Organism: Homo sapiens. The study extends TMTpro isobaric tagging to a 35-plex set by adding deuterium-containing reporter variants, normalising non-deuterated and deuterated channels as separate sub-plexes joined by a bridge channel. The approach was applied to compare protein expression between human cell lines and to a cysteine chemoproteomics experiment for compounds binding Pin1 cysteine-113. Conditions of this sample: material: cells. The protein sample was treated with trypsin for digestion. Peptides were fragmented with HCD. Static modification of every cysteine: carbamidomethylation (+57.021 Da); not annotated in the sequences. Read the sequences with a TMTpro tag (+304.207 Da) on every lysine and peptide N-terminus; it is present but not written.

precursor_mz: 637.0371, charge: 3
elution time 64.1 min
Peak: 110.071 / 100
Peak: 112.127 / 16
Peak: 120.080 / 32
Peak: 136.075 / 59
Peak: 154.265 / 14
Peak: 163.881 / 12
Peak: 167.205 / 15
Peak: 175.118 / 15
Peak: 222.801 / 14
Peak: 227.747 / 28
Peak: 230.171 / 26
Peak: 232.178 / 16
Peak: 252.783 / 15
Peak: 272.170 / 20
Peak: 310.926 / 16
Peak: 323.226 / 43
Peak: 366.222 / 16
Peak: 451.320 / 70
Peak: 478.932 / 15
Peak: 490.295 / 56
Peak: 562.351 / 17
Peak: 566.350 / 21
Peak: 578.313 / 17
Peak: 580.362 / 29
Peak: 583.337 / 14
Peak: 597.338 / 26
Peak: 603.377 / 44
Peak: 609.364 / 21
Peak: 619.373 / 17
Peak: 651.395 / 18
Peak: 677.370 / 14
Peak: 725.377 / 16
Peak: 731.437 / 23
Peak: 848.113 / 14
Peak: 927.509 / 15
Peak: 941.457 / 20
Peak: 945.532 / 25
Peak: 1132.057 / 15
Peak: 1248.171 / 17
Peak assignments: 451.32 y1 | 490.30 b2 | 603.38 b3 | 580.36 y2 | 945.53 b6 | 731.44 b4 | 651.40 y3 | 562.35 y2-H2O
Possible peptides:
- NALQVDLAEAEK, 0.99
Molecular formula: C71[13C]14H143N17[15N]4O27 | Calculated monoisotopic mass: 1908.0813 Da | Precursor error: +4.3 ppm | Cleavages seen: 7 of 11 | From protein: Centrosome-associated protein CEP250 (CEP250, Q9BV73) | Location: 641-652 | Protein's organism: Homo sapiens | Observed mass: 1908.089 Da | Order not shown by the fragments: N1-A2, V5-D6, L7-E9